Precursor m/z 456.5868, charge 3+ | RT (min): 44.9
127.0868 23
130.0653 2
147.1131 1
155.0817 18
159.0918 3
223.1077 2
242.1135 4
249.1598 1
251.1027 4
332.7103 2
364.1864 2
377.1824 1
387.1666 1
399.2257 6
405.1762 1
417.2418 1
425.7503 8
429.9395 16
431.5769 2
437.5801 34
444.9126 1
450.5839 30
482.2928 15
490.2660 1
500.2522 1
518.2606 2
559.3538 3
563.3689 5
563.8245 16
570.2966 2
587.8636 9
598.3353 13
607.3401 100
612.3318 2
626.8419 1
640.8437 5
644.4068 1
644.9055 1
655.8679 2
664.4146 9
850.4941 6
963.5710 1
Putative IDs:
#1 GPSYIWTFRLK	secure
PTMs: none | Formula: C67H98N16O15 | Error: -0.9 ppm | Matched intensity: 85% | Measured neutral mass: 1366.739 Da | Residues whose order the peaks leave open: F8-L10
What each peak is: y9(2+) = 607.3401, y10(3+) = 437.5801, precursor-18(3+) = 450.5839, a2 = 127.0868, b2 = 155.0817, y8(2+) = 563.8245, y7(2+) = 482.2928, y9-18(2+) = 598.3353, y5 = 664.4146, y6(2+) = 425.7503, y6 = 850.4941, y4 = 563.3689, int(SY) = 251.1027, b3 = 242.1135, imm. W = 159.0918, y10(2+) = 655.8679, int(SY-28) = 223.1077, y5(2+) = 332.7103, int(SYI) = 364.1864, b5 = 518.2606, b5-18 = 500.2522, a4 = 377.1824, a5 = 490.2660, b4-18 = 387.1666, y1 = 147.1131, y6-17(2+) = 417.2418, y7 = 963.5710, b4 = 405.1762

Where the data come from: The sample: run type: standard. Fragmentation | HCD. Origin: chemical peptide synthesis.